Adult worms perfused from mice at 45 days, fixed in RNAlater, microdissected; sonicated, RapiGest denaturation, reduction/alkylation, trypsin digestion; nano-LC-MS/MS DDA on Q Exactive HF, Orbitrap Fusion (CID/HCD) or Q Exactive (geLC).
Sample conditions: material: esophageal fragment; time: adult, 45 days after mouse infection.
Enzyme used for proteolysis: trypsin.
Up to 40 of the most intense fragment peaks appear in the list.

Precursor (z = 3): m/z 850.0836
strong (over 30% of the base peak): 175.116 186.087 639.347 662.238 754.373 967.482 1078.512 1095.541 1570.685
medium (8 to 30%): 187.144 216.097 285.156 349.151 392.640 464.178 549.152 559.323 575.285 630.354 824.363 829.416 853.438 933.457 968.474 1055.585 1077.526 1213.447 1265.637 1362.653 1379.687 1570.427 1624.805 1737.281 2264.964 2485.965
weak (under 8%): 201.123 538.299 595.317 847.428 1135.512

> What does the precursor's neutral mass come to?
2547.229 Da; that is (m/z − 1.00728) times 3.

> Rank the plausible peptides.
NAYDLTYNTLNGIQNVDTSLYR
Certainty: near certain
Not ruled out: none close

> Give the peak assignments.
175.116 y1 | 538.299 y4 | 639.347 y5 | 754.373 y6 | 853.438 y7 | 967.482 y8 | 1095.541 y9 | 1265.637 y11 | 1379.687 y12 | 186.087 b2 | 349.151 b3 | 464.178 b4 | 1077.526 y9-H2O | 1078.512 y9-NH3 | 1362.653 y12-NH3 | 201.123 int(SL) | 216.097 int(NT) | 285.156 int(LNG)

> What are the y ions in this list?
y1, y4, y5, y6, y7, y8, y9, y11 and y12.

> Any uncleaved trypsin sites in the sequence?
There are none.